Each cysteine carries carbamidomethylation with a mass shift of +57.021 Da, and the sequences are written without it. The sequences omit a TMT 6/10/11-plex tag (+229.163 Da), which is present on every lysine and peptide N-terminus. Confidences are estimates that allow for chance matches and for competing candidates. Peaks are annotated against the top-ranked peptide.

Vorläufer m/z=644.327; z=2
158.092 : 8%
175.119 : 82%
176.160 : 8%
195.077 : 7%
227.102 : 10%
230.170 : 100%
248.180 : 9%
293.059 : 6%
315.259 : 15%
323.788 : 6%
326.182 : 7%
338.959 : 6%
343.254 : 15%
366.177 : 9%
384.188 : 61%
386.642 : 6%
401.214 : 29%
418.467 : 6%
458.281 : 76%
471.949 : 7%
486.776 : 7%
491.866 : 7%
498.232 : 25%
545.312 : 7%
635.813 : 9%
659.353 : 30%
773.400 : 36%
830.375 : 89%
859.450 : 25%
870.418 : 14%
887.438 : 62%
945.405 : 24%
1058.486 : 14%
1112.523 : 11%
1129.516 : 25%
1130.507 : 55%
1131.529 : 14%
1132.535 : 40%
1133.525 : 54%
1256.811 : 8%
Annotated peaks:
- 175.119: y(1)
- 401.214: y(3)
- 830.375: y(7)
- 945.405: y(8)
- 343.254: b(1)
- 458.281: b(2)
- 545.312: b(3)
- 659.353: b(4)
- 773.400: b(5)
- 887.438: b(6)
- 158.092: y(1)-NH3
- 384.188: y(3)-NH3
- 498.232: y(4)-NH3
- 870.418: b(6)-NH3
- 315.259: a(1)
- 859.450: a(6)
- 635.813: parent-NH3++
- 227.102: int(PE)
- 230.170: whole tag
Leading candidate: IDSNNNPER (confidence 0.99)
Elemental formula: C49[13C]4H87N16[15N]O20; Calculated monoisotopic mass: 1286.6418 Da; Source protein: Clathrin heavy chain 1 (CLTC, Q00610); Taxon: Homo sapiens; Specificity: one end was not made by the enzyme; Residues whose order the peaks leave open: P7-E8

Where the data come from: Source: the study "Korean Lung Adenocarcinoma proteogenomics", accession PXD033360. The sample derives from Homo sapiens. Sample conditions: material: lung tissue; clinical group: never-smoker lung adenocarcinoma without EGFR or ALK alteration; extract: tryptic peptides, high-pH reversed-phase fraction, global proteome; fraction: 12. Cleaved with trypsin. Note that the data were acquired on Q Exactive with HCD fragmentation.